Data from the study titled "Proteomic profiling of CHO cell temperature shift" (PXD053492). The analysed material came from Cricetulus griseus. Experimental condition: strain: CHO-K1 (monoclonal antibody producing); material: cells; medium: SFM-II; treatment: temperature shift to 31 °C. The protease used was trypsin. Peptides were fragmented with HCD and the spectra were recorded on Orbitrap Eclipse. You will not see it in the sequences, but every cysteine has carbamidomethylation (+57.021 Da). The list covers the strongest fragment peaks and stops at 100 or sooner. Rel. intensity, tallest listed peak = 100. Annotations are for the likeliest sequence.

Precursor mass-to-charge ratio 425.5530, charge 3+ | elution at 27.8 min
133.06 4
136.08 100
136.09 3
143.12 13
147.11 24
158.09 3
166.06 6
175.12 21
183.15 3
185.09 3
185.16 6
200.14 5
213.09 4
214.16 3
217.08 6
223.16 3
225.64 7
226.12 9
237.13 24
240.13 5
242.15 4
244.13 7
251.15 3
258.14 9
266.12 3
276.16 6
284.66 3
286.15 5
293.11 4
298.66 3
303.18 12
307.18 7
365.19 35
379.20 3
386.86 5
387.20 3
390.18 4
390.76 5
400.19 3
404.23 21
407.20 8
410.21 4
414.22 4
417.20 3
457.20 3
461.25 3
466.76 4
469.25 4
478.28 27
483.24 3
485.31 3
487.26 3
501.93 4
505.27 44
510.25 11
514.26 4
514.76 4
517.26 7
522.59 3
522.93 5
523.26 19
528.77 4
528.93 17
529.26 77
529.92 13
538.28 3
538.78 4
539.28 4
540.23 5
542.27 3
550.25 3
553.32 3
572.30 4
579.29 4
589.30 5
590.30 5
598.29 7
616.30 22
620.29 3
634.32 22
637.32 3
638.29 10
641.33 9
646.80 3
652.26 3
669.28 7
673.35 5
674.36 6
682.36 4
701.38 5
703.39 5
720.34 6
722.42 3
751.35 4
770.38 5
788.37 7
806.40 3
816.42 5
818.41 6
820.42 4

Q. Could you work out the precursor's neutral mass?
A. 1273.637 Da. Working: subtract the proton mass 1.00728 from the m/z, then multiply by 3.

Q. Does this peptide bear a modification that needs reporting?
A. No reportable modification.

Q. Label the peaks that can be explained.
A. 136.08 -> immonium Y | 158.09 -> y1-NH3 | 175.12 -> y1 | 214.16 -> QL-CO internal | 237.13 -> b2 | 242.15 -> QL internal | 244.13 -> y4-H2O^2 | 266.12 -> HQ internal | 286.15 -> y2-NH3 | 293.11 -> YE internal | 303.18 -> y2 | 365.19 -> b3 | 387.20 -> y3-NH3 | 390.18 -> y6-H2O^2 | 404.23 -> y3 | 461.25 -> b4-NH3 | 478.28 -> b4 | 487.26 -> y4-H2O | 505.27 -> y4 | 542.27 -> HQLY internal | 579.29 -> y9-H2O^2 | 616.30 -> y5-H2O | 634.32 -> y5 | 641.33 -> b5 | 770.38 -> b6

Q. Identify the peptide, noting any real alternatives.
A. VHQLYETTQR
Confidence in the match: very high, 99%
Alternative assignments: none close

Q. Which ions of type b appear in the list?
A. b2, b3, b4, b5 and b6.

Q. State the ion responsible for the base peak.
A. That peak, m/z 136.08, is immonium Y: the immonium ion of tyrosine.

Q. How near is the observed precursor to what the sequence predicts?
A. Calculated m/z 425.5544 implies an error of -3.4 ppm.